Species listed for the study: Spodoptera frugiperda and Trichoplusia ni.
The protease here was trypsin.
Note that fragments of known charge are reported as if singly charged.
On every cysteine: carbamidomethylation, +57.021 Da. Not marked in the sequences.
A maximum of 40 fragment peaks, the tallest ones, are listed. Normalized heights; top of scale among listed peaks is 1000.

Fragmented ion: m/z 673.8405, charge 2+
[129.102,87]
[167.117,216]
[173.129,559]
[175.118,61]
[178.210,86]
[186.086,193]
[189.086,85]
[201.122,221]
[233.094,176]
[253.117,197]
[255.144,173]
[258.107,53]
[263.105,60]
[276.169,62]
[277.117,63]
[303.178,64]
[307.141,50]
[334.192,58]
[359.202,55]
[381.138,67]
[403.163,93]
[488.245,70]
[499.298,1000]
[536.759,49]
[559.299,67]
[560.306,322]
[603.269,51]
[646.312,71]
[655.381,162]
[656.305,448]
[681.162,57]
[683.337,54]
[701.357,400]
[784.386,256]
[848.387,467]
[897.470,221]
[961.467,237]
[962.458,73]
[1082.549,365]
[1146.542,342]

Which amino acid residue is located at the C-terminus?
Residue: arginine (R).

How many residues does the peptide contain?
It has 12 residues.

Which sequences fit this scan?
TVGQLM(+15.99)SDPVQR
Estimated confidence: 99%
Alternatives: none in contention

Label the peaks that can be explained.
499.298 is y4 | 173.129 is a2 | 848.387 is b8 | 701.357 is y6 | 1082.549 is y10-CH4SO | 1146.542 is y10 | 784.386 is b8-CH4SO | 961.467 is y8 | 201.122 is b2 | 897.470 is y8-CH4SO | 186.086 is internal GQ | 646.312 is b6 | 303.178 is y2 | 175.118 is y1 | 683.337 is y6-H2O | 536.759 is y9-NH3(2+)

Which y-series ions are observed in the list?
y1, y2, y4, y6, y8 and y10.

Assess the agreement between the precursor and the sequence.
Referenced to the computed m/z of 673.8403, the error is +0.3 ppm.

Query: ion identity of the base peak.
Peak at m/z 499.298, assigned y4: the last 4 residues (PVQR), charge 1+.

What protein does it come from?
Protein zwilch (LOC113496621, A0A7E5VTM9, Trichoplusia ni), residues 604 to 615.